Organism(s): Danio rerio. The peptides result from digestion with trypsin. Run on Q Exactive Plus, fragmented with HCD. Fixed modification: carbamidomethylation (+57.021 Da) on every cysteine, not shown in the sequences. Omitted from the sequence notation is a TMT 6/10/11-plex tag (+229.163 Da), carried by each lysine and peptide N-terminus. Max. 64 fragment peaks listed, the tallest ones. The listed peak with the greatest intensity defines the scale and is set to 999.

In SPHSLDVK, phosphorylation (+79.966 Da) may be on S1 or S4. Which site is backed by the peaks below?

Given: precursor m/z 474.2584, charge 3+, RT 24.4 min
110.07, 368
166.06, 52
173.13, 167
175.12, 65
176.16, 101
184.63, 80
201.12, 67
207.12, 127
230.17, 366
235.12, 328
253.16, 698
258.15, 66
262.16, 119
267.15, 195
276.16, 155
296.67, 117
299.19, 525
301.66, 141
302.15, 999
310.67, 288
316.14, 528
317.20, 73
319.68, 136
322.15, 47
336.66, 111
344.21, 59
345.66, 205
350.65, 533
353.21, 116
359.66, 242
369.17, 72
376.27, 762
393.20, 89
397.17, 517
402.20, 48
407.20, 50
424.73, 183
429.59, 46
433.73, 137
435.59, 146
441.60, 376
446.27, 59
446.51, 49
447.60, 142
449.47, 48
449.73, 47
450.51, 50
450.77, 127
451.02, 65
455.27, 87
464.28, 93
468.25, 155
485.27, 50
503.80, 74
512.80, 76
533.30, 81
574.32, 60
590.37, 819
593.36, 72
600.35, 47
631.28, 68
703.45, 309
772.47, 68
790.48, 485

With the modification at S1, the peptide reads S[Phospho]PHSLDVK. Fits S1, not S4: b3(2+) at 316.14, b1 at 397.17 and y5 at 790.48.

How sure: 0.99
Ion assignments: y1 (376.27) | y3 (590.37) | y4 (703.45) | y5 (790.48) | y6(2+) (464.28) | y7(2+) (512.80) | b1 (397.17) | b3 (631.28) | b3(2+) (316.14) | b4(2+) (359.66) | y5-18 (772.47) | y6-18(2+) (455.27) | y7-18(2+) (503.80) | b3-98 (533.30) | b3-98(2+) (267.15) | b4-98(2+) (310.67) | b4-18(2+) (350.65) | b5-18(2+) (407.20) | b6-98(2+) (424.73) | a1 (369.17) | prec-98(3+) (441.60) | prec-18(3+) (468.25) | SL-28 internal (173.13) | SL internal (201.12) | PH-28 internal (207.12) | PH internal (235.12) | PHS internal (322.15) | H immonium (110.07) | tag ion (230.17)